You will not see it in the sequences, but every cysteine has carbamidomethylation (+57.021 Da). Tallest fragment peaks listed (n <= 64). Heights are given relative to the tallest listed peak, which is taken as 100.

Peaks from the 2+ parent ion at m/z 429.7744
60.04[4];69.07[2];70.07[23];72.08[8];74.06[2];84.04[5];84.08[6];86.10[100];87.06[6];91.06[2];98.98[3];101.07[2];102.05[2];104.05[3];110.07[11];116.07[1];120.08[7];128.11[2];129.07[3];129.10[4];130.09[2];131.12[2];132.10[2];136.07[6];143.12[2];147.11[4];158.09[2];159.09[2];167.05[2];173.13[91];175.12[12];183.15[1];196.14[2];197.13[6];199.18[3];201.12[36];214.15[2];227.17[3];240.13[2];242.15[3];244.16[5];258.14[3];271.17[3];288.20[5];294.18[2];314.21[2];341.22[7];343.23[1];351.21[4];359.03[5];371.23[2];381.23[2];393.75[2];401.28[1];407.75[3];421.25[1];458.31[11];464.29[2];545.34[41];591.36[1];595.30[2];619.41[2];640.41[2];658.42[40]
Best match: SLLSGLIR
Probability: 99%
Modified residues: none; Formula: C38H71N11O11; Theoretical neutral mass: 857.5335 Da; Error: +0.9 ppm; Intensity explained: 69%; Bonds covered: 6 of 7; Source protein: GCN1 activator of EIF2AK4 (GCN1, A0A671VTA2); Position in protein: 2180-2187; Species: Sparus aurata; Residues the ladder does not order: S1-L2
Annotation: {"86.10": "imm L/I", "173.13": "a2", "545.34": "y5", "658.42": "y6", "201.12": "b2", "175.12": "y1", "458.31": "y4", "288.20": "y2", "60.04": "a1", "258.14": "internal-LSG", "271.17": "y2-NH3", "199.18": "internal-LL-CO", "227.17": "internal-LL", "314.21": "b3", "371.23": "internal-LLSG", "640.41": "y6-H2O", "158.09": "y1-NH3", "240.13": "internal-LSG-H2O", "401.28": "y3"}

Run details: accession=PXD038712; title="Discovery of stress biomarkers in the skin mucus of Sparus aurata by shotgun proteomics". The sample analysed here came from Sparus aurata. Gilthead seabream were exposed to mild and more intense levels of different stressors (overcrowding, repeated net-handling, hypoxia) in triplicate tanks, with four fish per tank sampled. Skin mucus proteomes were profiled by shotgun proteomics to find minimally invasive stress biomarkers and stress-related pathway changes. Sample details: material: skin mucus; treatment: hypoxia. The digest was prepared with trypsin. Measured on Q Exactive.